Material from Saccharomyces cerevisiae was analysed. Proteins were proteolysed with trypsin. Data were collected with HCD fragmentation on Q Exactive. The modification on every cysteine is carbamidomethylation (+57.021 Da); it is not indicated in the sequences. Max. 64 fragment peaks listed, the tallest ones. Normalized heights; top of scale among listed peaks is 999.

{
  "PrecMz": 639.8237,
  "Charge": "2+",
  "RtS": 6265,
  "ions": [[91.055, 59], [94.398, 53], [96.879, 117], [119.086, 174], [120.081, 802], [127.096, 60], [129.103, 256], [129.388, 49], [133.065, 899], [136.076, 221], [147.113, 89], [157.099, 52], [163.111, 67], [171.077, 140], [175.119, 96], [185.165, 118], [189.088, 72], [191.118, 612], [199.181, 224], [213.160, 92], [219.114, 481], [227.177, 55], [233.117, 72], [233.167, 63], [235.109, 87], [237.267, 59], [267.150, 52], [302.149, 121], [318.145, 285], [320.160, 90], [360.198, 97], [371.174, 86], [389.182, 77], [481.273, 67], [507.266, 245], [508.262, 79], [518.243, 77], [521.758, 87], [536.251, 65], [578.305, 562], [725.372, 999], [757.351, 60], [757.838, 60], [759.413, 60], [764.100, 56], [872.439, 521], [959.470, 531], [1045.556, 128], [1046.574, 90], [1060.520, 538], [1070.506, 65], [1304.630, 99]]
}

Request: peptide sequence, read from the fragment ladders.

The precursor is at m/z 639.8237, its charge is 2+, and its neutral mass is 1277.633 Da.

y ladder, read from the C-terminal end, beginning with water plus a proton (19.018):
y1 175.119: +156.101 = R
y3 360.198: +185.079 = a gap (could be A + N, or G + Q, in either order)
y4 507.266: +147.068 = F
y5 578.305: +71.039 = A
y6 725.372: +147.067 = F
y7 872.439: +147.067 = F
y8 959.470: +87.031 = S
y9 1060.520: +101.050 = T
Spacing between the final y ion and MH+: 218.12 = a gap (could be A + F, in either order)

b series, N-terminal end first, starting from the mass of a proton (1.007):
b2 219.114: +218.107 = a gap (could be A + F, in either order)
b3 320.160: +101.046 = T

Sequence with mass gaps: [218.107]TSFFAF[185.079]R.

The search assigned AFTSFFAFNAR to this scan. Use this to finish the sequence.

218.107: AF, 218.106 by calculation
185.079: NA, 185.080 by calculation
Total: 1277.619 Da calculated, 1277.633 Da from the precursor.

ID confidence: 0.90
Peak annotations: 175.12 -> y1, 360.20 -> y3, 507.27 -> y4, 578.31 -> y5, 725.37 -> y6, 872.44 -> y7, 959.47 -> y8, 1060.52 -> y9, 219.11 -> b2, 320.16 -> b3, 521.76 -> y9-H2O^2, 302.15 -> b3-H2O, 389.18 -> b4-H2O, 536.25 -> b5-H2O, 191.12 -> a2, 171.08 -> int. TS-H2O, 189.09 -> int. TS, 235.11 -> int. SF, 120.08 -> imm(F)